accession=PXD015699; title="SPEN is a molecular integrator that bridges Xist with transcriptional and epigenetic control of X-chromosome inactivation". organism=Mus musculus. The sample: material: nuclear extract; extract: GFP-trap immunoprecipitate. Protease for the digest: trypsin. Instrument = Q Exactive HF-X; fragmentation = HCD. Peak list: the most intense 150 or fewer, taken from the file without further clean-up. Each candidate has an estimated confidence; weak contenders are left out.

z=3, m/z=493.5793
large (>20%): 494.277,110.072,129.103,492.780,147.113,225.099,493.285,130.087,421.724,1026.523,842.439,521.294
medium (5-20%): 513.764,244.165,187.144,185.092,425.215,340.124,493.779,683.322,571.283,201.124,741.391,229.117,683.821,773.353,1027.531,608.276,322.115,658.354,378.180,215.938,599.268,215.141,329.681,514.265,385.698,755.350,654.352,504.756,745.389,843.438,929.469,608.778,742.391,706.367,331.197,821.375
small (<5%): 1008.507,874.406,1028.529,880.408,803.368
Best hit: IDSHPSPSHSSTVK - 0.99
Modified residues: none
Molecular formula: C62H99N19O23
Theoretical neutral mass: 1477.7161 Da
Intensity explained: 60%
Bonds covered: 9 of 13
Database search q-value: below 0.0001
From protein: THO complex subunit 2 (Thoc2, B1AZI6)
Position in protein: 1412-1425
Protein's organism: Mus musculus
Fragment annotation:
- y1, 147.113
- y5, 521.294
- y6, 658.354
- y6++, 329.681
- y7, 745.389
- y8, 842.439
- y8++, 421.724
- y9, 929.469
- y10, 1026.523
- y10++, 513.764
- y13++, 683.322
- b2, 229.117
- b8, 821.375
- y1-H2O, 129.103
- y1-NH3, 130.087
- y10-H2O, 1008.507
- y10-H2O++, 504.756
- b8-H2O, 803.368
- b12-H2O++, 608.276
- a2, 201.124
- int. PS, 185.092
- int. SH, 225.099
- int. DSH-H2O, 322.115
- int. DSH, 340.124
- imm H, 110.072
- y10++ isotope, 514.265
- b12-H2O++ isotope, 608.778
- y13++ isotope, 683.821
- y8 isotope, 843.438
- y10 isotope, 1027.531
- y10 2nd isotope, 1028.529